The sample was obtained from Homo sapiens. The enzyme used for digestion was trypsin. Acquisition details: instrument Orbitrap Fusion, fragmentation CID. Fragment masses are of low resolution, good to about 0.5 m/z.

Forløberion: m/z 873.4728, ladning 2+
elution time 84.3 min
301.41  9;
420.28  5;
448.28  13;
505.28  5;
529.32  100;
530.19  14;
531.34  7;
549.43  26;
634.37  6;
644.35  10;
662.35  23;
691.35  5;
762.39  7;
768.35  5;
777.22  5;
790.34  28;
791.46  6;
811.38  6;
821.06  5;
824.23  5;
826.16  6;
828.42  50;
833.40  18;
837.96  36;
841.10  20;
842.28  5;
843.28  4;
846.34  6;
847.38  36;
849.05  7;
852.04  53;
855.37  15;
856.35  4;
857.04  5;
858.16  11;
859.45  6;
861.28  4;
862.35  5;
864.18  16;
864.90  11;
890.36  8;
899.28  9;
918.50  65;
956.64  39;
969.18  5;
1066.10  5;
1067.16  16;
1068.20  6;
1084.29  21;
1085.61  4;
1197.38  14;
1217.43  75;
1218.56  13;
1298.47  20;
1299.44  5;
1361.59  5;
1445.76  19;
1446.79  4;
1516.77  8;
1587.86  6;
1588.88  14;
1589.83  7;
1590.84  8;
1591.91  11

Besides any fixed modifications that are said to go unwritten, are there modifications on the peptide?
Yes, the peptide carries a TMT 6/10/11-plex tag on the N-terminus.

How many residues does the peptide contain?
The peptide has 15 residues.

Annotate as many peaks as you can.
301.41 → b1
420.28 → a2
448.28 → b2
529.32 → y5
530.19 → y5 M+1
549.43 → b3
634.37 → a4
644.35 → y6 or b4-H2O
662.35 → b4
762.39 → a5
790.34 → b5
791.46 → b5 M+1
811.38 → y8-NH3
828.42 → y8
847.38 → b6
864.18 → prec-H2O++
899.28 → y9
918.50 → b7
956.64 → y10
1084.29 → y11
1085.61 → b9-NH3
1197.38 → y12
1217.43 → b10
1218.56 → b10 M+1
1298.47 → y13
1299.44 → y13 M+1
1361.59 → b12
1445.76 → y14
1446.79 → y14 M+1

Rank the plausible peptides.
1) [+229.1629]-AFTIQGAPSDSGPLR, 0.99

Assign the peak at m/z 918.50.
For m/z 918.50, the assignment is b7: the first 7 residues (AFTIQGA), charge 1+.